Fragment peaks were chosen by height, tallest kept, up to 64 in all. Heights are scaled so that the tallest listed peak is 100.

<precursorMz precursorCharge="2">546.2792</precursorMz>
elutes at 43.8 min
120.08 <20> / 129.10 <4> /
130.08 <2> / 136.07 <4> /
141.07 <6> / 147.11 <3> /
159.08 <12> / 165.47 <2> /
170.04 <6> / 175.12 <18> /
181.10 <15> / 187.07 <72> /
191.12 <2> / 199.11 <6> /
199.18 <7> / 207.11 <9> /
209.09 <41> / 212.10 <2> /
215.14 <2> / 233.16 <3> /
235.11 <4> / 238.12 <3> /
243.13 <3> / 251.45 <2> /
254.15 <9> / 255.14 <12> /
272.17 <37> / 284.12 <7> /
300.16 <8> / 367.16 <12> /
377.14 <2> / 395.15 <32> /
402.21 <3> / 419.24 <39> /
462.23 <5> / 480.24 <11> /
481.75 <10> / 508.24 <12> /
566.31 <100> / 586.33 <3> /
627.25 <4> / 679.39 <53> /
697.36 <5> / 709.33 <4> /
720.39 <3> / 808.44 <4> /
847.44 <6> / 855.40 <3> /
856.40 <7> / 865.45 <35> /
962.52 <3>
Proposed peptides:
1. EPGEIFFPR [secure]
Modifications: none | Molecular formula: C52H74N12O14 | Calculated monoisotopic mass: 1090.5447 Da | Precursor error: -0.8 ppm | Explained intensity: 78% | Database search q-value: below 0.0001 | Organism: Caenorhabditis elegans | Residues the ladder does not order: none
Peaks accounted for: 120.08: Imm-F; 159.08: internal GE-CO; 175.12: y1; 187.07: internal GE; 199.11: a2; 209.09: b2-H2O; 215.14: internal EI-CO; 243.13: internal EI; 255.14: y2-NH3; 272.17: y2; 284.12: b3; 300.16: internal GEI; 395.15: b4-H2O; 402.21: y3-NH3; 419.24: y3; 481.75: y8 2+; 508.24: b5-H2O; 566.31: y4; 679.39: y5; 847.44: y7-H2O; 865.45: y7

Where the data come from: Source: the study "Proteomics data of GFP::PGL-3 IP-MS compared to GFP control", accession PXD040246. The sample material stems from Caenorhabditis elegans. The sample: material: embryos; treatment: heat stress (26 °C); extract: GFP-Trap immunoprecipitation. Proteolysis: trypsin. Which instrument and fragmentation? Orbitrap Exploris 480 and HCD.